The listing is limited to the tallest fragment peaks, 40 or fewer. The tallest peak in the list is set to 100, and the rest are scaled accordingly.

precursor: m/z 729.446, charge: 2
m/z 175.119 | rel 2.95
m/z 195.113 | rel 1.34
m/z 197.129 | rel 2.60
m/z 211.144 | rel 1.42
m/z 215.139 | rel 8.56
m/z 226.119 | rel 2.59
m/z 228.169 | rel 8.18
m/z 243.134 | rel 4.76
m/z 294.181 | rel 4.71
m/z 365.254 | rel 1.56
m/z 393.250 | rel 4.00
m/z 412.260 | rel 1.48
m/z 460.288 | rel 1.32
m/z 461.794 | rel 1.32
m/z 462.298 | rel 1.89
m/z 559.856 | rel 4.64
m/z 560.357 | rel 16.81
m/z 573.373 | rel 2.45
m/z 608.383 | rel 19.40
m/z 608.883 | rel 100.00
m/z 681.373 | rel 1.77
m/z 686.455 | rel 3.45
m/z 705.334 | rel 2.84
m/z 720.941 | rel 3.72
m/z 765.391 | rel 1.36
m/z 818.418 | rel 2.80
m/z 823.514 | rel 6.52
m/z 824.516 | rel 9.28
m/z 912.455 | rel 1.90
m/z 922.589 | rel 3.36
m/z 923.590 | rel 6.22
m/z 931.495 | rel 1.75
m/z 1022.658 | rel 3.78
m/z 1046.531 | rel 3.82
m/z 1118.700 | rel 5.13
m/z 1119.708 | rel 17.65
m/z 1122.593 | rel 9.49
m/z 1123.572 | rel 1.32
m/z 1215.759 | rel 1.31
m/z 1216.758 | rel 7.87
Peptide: ELPPVVHLLTLAR
Probability correct: 99%
PTMs: none; Calculated mass: 1456.8766 Da; Bonds covered: 8 of 12; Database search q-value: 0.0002; Species: Equus caballus; Neutral mass: 1456.877 Da
Explained peaks:
y1 175.12
a2 215.14
b2 243.13
internal PPV 294.18
internal PPVV 393.25
y7 2+ 412.26
y4 460.29
y8 2+ 461.79
y10 2+ 559.86
y5 573.37
y11 2+ 608.38
y6 686.46
prec-NH3 2+ 720.94
y7 823.51
y8 922.59
y10 1118.70
y11 1215.76

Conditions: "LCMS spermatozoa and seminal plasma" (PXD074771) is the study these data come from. Sample organism: Equus caballus. Sample details: material: seminal plasma. Digest: trypsin. Instrument used: Q Exactive HF. Fragmentation used: HCD.